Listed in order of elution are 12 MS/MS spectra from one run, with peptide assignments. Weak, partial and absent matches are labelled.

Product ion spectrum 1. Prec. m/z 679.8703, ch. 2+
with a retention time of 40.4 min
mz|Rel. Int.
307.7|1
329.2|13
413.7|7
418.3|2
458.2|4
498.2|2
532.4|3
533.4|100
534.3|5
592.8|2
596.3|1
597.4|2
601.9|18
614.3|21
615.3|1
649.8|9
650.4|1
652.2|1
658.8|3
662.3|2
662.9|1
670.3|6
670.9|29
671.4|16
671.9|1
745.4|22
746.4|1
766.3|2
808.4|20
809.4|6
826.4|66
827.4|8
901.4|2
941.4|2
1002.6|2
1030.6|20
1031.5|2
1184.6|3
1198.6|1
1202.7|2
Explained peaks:
- y3+ +PGR, 329.2
- y4+ +E, 458.2
- y5+ +R, 614.3
- y7+ +PD, 826.4
- y7++, 413.7
- b1+ +[TMTpro]-L, 418.3
- b2+ +D, 533.4
- b4+ +PD, 745.4
- b6+ +RE, 1030.6
- b8+ +PG, 1184.6
- y5-H2O+, 596.3
- y5-NH3+, 597.4
- y7-H2O+, 808.4
- precursor-H2O++, 670.9
- b2+ isotope, 534.3
- y5+ isotope, 615.3
- b4+ isotope, 746.4
- y7+ isotope, 827.4
- b6+ isotope, 1031.5
Shortlist: {"[TMTpro]-LDPDREPGR": "99%"}

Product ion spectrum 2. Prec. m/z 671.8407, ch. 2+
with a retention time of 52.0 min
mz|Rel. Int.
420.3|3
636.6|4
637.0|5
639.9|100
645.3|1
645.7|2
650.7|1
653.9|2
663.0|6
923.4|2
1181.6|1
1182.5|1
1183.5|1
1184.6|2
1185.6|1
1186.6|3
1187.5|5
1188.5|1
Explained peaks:
- y8+, 923.4
- b1+ +[TMTpro]-D, 420.3
- precursor-H2O++, 663.0
Shortlist: {"[TMTpro]-DAVAM[Oxidation]SWSR": "60%"}

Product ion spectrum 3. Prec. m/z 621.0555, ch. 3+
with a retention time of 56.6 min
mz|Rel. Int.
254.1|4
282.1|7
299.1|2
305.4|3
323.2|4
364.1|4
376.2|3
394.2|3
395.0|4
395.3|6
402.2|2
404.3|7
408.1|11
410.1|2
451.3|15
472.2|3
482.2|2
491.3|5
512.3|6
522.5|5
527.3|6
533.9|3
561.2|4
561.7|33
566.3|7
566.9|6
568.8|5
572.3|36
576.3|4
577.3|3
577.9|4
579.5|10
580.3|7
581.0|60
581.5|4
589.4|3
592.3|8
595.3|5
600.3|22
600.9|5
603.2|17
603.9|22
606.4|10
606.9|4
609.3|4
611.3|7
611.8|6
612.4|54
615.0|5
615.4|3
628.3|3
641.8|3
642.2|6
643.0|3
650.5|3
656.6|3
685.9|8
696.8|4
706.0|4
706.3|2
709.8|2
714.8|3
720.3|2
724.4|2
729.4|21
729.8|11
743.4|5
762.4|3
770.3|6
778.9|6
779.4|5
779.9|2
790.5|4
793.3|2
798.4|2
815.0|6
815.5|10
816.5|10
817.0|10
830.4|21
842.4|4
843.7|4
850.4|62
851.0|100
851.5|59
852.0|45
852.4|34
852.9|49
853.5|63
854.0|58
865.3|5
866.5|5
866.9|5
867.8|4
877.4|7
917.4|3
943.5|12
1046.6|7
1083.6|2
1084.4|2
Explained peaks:
- y1+ +K[TMTpro], 451.3
- y2+ +A, 522.5
- y3+ +G, 579.5
- y4+ +A, 650.5
- y6+ +SL, 850.4
- y12++, 729.4
- b1+ +[TMTpro]-V, 404.3
- b2+ +S, 491.3
- b5+ +PAR, 815.5
- b5++, 408.1
- b9++, 606.4
Shortlist: {"[TMTpro]-VSPARPVSLAGAK[TMTpro]": "90%"}

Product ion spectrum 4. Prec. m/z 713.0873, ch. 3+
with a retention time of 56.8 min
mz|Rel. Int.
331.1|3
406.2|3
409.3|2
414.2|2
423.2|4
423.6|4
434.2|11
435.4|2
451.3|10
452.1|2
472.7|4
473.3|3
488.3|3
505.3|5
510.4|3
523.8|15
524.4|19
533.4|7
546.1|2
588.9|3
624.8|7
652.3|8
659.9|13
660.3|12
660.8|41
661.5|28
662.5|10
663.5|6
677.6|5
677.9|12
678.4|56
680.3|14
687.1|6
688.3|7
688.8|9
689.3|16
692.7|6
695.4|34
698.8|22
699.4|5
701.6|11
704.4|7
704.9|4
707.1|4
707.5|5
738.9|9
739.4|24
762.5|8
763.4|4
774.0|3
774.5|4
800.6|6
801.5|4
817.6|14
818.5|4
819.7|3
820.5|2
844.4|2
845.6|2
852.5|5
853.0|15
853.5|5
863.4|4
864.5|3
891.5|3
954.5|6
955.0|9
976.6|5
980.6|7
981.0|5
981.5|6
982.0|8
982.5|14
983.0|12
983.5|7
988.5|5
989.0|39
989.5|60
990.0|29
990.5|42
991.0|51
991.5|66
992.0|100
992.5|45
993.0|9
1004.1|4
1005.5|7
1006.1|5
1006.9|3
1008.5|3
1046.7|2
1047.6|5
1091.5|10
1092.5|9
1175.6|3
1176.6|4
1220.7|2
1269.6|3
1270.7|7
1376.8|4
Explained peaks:
- y4+, 817.6
- y7+ +AGT, 1046.7
- y7++, 523.8
- y8+ +E, 1175.6
- y10++ +TV, 688.8
- y14++, 853.0
- b1+ +[TMTpro]-E, 434.2
- b2+ +A, 505.3
- b5+ +GTV, 762.5
- b6+ +T, 863.4
- b8+ +VE, 1091.5
- b11++ +AGT, 660.8
- b14++ +PLK[TMTpro], 982.5
- b1+ isotope, 435.4
- b5+ isotope, 763.4
- y4+ isotope, 818.5
- b6+ isotope, 864.5
Shortlist: {"[TMTpro]-EAGTVTVEAGTPLK[TMTpro]R": "85%"}

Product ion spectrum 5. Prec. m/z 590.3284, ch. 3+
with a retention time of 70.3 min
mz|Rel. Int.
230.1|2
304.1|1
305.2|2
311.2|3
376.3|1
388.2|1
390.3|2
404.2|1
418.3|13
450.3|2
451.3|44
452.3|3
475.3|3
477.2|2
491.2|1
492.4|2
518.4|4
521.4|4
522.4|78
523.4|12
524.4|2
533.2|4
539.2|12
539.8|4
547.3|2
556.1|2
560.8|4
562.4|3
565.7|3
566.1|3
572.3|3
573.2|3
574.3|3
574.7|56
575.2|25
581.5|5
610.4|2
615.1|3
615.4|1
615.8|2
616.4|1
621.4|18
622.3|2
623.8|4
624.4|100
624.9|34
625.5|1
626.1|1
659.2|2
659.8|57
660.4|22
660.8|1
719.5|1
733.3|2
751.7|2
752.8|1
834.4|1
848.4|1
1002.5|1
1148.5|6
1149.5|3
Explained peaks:
- y1+ +K[TMTpro], 451.3
- y2+ +A, 522.4
- y3+ +V, 621.4
- y3++, 311.2
- b2+ +[TMTpro]-DI, 533.2
- b7++, 539.2
- b8+ +A, 1148.5
- b8++, 574.7
- b9++ +V, 624.4
- b10++ +A, 659.8
- b8-H2O++, 565.7
- y2+ isotope, 523.4
- y3+ isotope, 622.3
- b8+ isotope, 1149.5
Shortlist: {"[TMTpro]-DIWEGDGAVAK[TMTpro]": "99%"}

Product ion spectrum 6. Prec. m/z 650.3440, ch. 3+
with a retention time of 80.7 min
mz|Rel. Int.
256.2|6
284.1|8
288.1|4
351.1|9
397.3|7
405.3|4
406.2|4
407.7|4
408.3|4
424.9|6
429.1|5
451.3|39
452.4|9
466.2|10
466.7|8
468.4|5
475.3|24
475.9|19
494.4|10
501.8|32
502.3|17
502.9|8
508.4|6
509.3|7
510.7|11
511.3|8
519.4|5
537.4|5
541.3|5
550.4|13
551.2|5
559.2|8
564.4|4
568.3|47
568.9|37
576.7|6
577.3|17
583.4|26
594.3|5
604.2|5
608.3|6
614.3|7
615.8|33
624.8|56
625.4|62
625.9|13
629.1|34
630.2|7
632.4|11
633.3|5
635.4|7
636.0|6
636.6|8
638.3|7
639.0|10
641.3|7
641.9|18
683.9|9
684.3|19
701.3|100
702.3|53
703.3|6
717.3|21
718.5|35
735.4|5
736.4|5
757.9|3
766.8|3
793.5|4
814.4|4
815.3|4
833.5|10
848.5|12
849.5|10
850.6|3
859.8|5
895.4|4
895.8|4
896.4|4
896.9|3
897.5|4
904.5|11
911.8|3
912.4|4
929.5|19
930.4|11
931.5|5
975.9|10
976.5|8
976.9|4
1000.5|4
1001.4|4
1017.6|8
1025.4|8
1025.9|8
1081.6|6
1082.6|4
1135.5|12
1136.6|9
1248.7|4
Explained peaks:
- y6+, 604.2
- y7+ +P, 701.3
- y8+ +L, 814.4
- y8++, 407.7
- y9+ +D, 929.5
- y10+ +A, 1000.5
- b1+ +[TMTpro]-T, 406.2
- b2+ +L, 519.4
- b4+ +TD, 735.4
- b5+ +L, 848.5
- b8+ +TAD, 1135.5
- b8++, 568.3
- b9+ +L, 1248.7
- b9++, 624.8
- y7-NH3+, 684.3
- b4-H2O+, 717.3
- b9-H2O++, 615.8
- y7+ isotope, 702.3
- y9+ isotope, 930.4
- b8+ isotope, 1136.6
Shortlist: {"[TMTpro]-TLTDLTADLPDADAGR": "99%"}

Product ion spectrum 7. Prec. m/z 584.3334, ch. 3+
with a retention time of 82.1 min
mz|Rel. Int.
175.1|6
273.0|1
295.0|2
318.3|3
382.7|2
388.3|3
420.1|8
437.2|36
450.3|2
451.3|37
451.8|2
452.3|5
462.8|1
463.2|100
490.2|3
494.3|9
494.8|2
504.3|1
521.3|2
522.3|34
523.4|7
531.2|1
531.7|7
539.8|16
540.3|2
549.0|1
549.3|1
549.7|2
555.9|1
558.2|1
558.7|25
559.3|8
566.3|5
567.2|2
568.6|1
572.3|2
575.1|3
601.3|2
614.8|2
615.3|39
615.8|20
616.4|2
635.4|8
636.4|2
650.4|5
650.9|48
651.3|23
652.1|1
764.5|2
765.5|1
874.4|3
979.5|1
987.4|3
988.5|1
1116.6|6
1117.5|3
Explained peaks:
- y1+ +K[TMTpro], 451.3
- y2+ +A, 522.3
- y3+ +I, 635.4
- y3++, 318.3
- y4++ +E, 382.7
- b5+, 874.4
- b6+ +I, 987.4
- b6++, 494.3
- b7+ +E, 1116.6
- b7++, 558.7
- b8++ +I, 615.3
- b9++ +A, 650.9
- y2+ isotope, 523.4
- y3+ isotope, 636.4
- b6+ isotope, 988.5
- b7+ isotope, 1117.5
Shortlist: {"[TMTpro]-YSGFDIEIAK[TMTpro]": "90%"}

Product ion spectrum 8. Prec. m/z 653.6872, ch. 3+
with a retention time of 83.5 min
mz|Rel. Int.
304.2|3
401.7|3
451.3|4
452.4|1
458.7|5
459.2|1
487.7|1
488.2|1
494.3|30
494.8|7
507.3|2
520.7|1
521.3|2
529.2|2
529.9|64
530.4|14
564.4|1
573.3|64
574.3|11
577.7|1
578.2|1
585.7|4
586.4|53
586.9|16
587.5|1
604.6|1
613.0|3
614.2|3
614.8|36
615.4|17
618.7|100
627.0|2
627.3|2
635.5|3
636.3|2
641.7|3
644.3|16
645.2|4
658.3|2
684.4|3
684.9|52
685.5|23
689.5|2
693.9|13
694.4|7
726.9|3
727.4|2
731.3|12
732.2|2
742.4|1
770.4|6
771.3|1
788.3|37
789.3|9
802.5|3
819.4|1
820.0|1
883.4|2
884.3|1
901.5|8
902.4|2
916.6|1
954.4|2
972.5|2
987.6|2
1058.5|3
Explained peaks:
- y2+ +ER, 304.2
- y5+ +PGD, 573.3
- y6+ +A, 644.3
- y7+ +S, 731.3
- y8+ +G, 788.3
- y9+ +L, 901.5
- y9++, 451.3
- y10+ +A, 972.5
- b5+, 802.5
- b7++ +NA, 494.3
- b8+ +A, 1058.5
- b8++, 529.9
- b9++ +L, 586.4
- b10++ +G, 614.8
- b11++ +S, 658.3
- b12++ +A, 693.9
- y8-H2O+, 770.4
- y15-H2O++, 726.9
- b12-H2O++, 684.9
- y5+ isotope, 574.3
- y6+ isotope, 645.2
- y7+ isotope, 732.2
- y8-H2O+ isotope, 771.3
- y8+ isotope, 789.3
- y9+ isotope, 902.4
Shortlist: {"[TMTpro]-AIEALNAALGSAPGDER": "99%"}

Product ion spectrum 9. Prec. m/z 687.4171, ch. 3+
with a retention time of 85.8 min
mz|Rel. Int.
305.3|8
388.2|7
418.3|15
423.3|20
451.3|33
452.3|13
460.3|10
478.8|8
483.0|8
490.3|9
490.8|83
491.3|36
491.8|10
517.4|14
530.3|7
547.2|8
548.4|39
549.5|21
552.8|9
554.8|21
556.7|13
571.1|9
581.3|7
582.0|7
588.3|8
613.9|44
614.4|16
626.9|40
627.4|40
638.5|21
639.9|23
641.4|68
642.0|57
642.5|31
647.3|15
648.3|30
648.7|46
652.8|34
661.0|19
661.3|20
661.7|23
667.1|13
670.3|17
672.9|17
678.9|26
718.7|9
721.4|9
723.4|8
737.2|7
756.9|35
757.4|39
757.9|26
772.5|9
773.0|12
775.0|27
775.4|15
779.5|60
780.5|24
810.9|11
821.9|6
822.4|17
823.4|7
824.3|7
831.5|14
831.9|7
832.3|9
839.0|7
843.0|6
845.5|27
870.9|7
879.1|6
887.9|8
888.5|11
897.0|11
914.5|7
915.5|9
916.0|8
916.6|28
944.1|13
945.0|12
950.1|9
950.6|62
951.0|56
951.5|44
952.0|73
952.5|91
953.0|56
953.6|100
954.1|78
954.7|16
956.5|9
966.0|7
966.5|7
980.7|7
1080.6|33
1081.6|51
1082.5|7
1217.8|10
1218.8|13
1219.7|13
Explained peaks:
- y1+ +K[TMTpro], 451.3
- y3+ +K[TMTpro]P, 980.7
- y5++ +WD, 641.4
- y7++ +FD, 772.5
- y8++ +V, 822.4
- b1+ +[TMTpro]-L, 418.3
- b2+ +V, 517.4
- b4+ +FD, 779.5
- b6+ +WD, 1080.6
- b7++ +K[TMTpro], 757.4
- y2-H2O+, 530.3
- y2+ or y4++, 548.4
- y1+ isotope, 452.3
- b4+ isotope, 780.5
Shortlist: {"[TMTpro]-LVFDWDK[TMTpro]PK[TMTpro]": "90%"}

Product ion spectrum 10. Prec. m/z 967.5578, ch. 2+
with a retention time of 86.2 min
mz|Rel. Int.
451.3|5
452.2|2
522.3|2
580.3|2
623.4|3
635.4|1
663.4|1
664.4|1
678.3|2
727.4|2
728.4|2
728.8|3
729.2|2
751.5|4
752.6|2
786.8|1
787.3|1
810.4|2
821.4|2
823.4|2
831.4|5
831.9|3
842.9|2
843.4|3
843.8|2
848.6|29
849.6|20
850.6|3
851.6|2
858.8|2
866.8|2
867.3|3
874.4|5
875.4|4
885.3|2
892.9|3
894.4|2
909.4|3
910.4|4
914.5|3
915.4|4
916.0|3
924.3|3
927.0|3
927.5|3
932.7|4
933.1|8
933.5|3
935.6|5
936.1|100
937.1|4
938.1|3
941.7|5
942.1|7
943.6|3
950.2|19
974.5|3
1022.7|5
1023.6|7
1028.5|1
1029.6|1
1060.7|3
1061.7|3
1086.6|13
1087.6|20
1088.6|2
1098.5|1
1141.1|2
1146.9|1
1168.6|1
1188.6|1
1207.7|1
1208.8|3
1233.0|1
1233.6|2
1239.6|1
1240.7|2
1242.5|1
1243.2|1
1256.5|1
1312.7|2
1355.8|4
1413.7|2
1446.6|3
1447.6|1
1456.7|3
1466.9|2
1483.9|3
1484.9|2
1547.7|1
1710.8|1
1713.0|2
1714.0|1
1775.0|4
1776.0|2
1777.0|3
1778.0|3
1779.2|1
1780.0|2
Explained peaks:
- y1+ +K[TMTpro], 451.3
- y2+ +A, 522.3
- y3+ +T, 623.4
- y5+ +GA, 751.5
- y6+ +P, 848.6
- y8+ +VL, 1060.7
- b4+, 874.4
- b6+ +VL, 1086.6
- b8+ +PG, 1240.7
- b11+ +ATA, 1483.9
- y7-H2O+, 943.6
- y5+ isotope, 752.6
- y6+ isotope, 849.6
- b11+ isotope, 1484.9
Shortlist: {"[TMTpro]-M[Oxidation]QFFVLPGATAK[TMTpro]": "90%"}

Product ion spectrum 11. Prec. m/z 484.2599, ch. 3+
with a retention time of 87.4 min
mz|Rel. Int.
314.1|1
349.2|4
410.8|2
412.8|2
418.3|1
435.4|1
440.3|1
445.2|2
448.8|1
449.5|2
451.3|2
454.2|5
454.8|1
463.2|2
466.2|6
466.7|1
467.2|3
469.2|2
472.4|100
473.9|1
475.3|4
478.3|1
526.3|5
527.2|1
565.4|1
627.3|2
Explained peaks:
- y4+, 526.3
- y4+ isotope, 527.2
Shortlist: {"[TMTpro]-IFDGSTGFFR": "90%"}

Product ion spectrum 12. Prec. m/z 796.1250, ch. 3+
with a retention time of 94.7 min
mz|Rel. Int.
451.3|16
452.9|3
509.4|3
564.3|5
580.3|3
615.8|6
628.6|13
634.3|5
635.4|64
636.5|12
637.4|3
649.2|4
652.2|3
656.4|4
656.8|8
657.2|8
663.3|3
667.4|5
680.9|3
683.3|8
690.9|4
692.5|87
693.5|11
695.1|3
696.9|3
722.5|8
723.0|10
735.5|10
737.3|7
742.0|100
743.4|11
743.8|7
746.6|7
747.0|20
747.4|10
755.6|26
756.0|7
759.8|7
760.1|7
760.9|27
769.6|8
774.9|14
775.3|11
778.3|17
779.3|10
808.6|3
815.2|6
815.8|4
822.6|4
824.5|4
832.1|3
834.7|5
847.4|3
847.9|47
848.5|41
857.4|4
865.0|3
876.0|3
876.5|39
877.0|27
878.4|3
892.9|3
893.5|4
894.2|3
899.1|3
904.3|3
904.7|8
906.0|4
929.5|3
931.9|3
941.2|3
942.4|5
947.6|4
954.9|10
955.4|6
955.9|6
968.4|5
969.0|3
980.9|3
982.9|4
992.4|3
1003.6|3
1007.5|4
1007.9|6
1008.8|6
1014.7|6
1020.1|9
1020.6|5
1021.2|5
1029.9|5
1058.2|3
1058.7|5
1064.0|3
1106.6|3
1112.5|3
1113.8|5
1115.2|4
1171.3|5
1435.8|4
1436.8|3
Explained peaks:
- y1+ +K[TMTpro], 451.3
- y3+ +PS, 635.4
- y6+ +IVG, 904.7
- y7+ +V, 1003.6
- b5+, 808.6
- b10++, 628.6
- b11++ +G, 656.8
- b13++ +AV, 742.0
- b15++ +IV, 847.9
- b16++ +G, 876.5
- y4+ or b12++, 692.5
- y3+ isotope, 636.5
Shortlist: {"[TMTpro]-ATAFLFGDGAGAVIVGPSK[TMTpro]": "90%"}

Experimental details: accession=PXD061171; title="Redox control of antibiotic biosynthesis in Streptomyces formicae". Species of origin: Streptomyces formicae. Conditions of this sample: material: whole-cell biomass; medium: SFM agar; time: 5 days growth. Proteolytic enzyme: trypsin. Spectra from Orbitrap Eclipse, fragmentation method CID. Fragment masses are of low resolution, good to about 0.5 m/z.